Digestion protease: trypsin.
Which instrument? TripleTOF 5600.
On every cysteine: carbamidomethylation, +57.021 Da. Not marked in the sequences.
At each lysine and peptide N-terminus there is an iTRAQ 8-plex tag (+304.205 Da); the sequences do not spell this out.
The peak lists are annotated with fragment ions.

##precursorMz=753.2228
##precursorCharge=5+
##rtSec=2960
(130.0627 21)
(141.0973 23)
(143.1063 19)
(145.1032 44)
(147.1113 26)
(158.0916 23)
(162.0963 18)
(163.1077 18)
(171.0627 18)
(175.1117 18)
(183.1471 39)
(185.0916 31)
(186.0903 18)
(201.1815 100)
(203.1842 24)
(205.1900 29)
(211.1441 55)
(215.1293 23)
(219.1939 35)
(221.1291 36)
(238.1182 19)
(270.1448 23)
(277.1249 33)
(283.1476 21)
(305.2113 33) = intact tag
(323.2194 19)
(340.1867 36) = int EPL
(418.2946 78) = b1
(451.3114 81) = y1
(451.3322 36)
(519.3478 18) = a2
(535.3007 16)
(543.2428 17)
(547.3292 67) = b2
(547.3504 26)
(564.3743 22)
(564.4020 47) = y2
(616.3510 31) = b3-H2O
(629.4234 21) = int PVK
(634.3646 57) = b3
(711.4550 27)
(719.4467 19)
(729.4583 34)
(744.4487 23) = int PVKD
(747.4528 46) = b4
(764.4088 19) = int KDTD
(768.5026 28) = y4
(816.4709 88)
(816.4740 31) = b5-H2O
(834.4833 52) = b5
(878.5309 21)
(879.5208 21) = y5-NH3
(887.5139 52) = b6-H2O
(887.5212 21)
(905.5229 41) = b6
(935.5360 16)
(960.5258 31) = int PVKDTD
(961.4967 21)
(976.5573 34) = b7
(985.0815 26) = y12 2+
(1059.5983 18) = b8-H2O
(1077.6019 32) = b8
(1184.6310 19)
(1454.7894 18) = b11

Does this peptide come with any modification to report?
No, there is none to report.

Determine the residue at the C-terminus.
Lysine, written K.

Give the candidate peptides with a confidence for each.
LESLSAATTFEPLEPVKDTDIQGFLK
Assignment confidence: near certain, 99%

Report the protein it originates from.
Nuclear pore complex protein Nup93 (Nup93, Q8BJ71), residues 78 to 103.